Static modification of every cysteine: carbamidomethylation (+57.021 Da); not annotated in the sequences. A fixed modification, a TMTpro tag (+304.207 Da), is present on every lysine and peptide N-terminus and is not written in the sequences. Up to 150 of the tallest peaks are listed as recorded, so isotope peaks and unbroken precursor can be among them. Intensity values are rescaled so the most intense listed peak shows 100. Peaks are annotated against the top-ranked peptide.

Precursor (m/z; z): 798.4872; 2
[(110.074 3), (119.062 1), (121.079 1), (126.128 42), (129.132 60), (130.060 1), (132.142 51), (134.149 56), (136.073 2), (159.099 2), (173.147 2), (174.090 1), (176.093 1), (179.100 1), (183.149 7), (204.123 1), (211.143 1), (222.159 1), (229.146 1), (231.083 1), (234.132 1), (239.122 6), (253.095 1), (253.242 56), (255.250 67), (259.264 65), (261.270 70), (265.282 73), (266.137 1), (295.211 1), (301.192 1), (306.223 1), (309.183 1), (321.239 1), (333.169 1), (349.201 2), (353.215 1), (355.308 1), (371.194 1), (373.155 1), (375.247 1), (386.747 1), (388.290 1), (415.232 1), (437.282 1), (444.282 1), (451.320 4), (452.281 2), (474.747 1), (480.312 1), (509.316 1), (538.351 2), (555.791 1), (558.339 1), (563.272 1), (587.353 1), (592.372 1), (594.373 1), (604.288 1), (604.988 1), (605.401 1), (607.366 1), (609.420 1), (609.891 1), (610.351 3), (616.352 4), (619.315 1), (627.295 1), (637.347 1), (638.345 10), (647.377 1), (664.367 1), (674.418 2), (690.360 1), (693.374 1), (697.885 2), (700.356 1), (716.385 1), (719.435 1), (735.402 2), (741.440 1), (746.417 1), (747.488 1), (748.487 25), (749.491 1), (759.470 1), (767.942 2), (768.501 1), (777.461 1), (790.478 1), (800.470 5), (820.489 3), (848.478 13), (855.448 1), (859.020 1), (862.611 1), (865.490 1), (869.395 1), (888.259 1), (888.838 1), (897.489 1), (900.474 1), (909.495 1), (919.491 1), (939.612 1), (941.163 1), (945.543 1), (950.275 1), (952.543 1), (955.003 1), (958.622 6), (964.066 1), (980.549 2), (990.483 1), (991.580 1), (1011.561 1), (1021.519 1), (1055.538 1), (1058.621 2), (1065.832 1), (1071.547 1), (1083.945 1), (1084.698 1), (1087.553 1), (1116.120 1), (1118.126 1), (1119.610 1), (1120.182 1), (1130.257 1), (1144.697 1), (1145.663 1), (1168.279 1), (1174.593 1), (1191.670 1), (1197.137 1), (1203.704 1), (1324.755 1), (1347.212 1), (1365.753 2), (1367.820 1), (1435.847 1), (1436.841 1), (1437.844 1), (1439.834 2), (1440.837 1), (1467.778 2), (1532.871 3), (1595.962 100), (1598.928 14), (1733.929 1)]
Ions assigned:
451.32 y1 +K
538.35 y2 +S
748.49 y4 +PI
958.62 y6 +PI
1144.70 y8 +GE
452.28 b1 +F
638.35 b3 +GE
735.40 b4 +P
848.48 b5 +I
945.54 b6 +P
1058.62 b7 +I
1145.66 b8 +S
610.35 a3
820.49 a5
1595.96 precursor
126.13 reporter
129.13 reporter
132.14 reporter
134.15 reporter
749.49 y4+i
Call: FGEPIPISK
P(correct): 0.90
Mods: only the fixed ones; Precursor mass error: +1.2 ppm; Bond coverage: 7 of 8; Taxon: Cricetulus griseus

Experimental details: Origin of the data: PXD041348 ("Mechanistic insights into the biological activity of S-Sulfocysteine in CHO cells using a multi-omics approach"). This sample is of Cricetulus griseus origin. The proteins underwent trypsin digestion. The instrument used was timsTOF Pro.